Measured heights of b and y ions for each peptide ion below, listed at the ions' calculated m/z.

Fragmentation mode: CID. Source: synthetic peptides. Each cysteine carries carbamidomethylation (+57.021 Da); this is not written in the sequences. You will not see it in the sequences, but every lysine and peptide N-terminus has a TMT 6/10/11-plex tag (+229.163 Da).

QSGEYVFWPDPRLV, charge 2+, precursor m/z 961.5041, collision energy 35
1. [484.324,95.0] y4
2. [631.325,4.0] b4
3. [646.345,1.0] y10++
4. [696.404,1.0] y6
5. [794.388,5.0] b5
6. [846.423,3.0] b12++
7. [882.483,3.0] y7
8. [893.457,11.0] b6
9. [902.965,3.0] b13++
10. [1029.552,2.0] y8
11. [1040.525,13.0] b7
12. [1128.620,1.0] y9
13. [1226.604,17.0] b8
14. [1291.683,1.0] y10
15. [1420.726,1.0] y11
16. [1438.684,100.0] b10
17. [1564.779,1.0] y13

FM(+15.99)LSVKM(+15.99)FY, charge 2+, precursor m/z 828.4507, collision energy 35
1. [329.150,3.0] y2
2. [377.239,26.0] b1
3. [476.185,8.0] y3
4. [524.274,14.0] b2
5. [566.817,1.0] y7++
6. [590.862,50.0] b6++
7. [637.358,17.0] b3
8. [640.335,3.0] y8++
9. [664.380,46.0] b7++
10. [724.390,22.0] b4
11. [737.914,100.0] b8++
12. [833.443,8.0] y4
13. [932.511,13.0] y5
14. [1019.543,31.0] y6
15. [1132.627,13.0] y7
16. [1180.716,4.0] b6
17. [1279.663,16.0] y8

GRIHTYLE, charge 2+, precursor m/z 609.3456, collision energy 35
1. [261.145,5.0] y2
2. [287.192,3.0] b1
3. [347.222,13.0] b4++
4. [388.203,6.0] y6++
5. [397.745,14.0] b5++
6. [424.208,2.0] y3
7. [443.293,18.0] b2
8. [466.253,2.0] y7++
9. [479.277,100.0] b6++
10. [525.255,2.0] y4
11. [535.819,92.0] b7++
12. [556.377,8.0] b3
13. [662.314,6.0] y5
14. [693.436,8.0] b4
15. [775.398,3.0] y6
16. [794.483,3.0] b5
17. [931.500,1.0] y7
18. [957.547,7.0] b6
19. [1070.631,1.0] b7

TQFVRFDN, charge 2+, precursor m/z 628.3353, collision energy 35
1. [248.088,4.0] y2
2. [331.218,3.0] b1
3. [395.156,2.0] y3
4. [431.261,18.0] b5++
5. [459.276,5.0] b2
6. [504.795,6.0] b6++
7. [551.257,5.0] y4
8. [562.309,100.0] b7++
9. [606.345,42.0] b3
10. [650.326,2.0] y5
11. [705.413,15.0] b4
12. [797.394,3.0] y6
13. [861.514,1.0] b5
14. [925.453,5.0] y7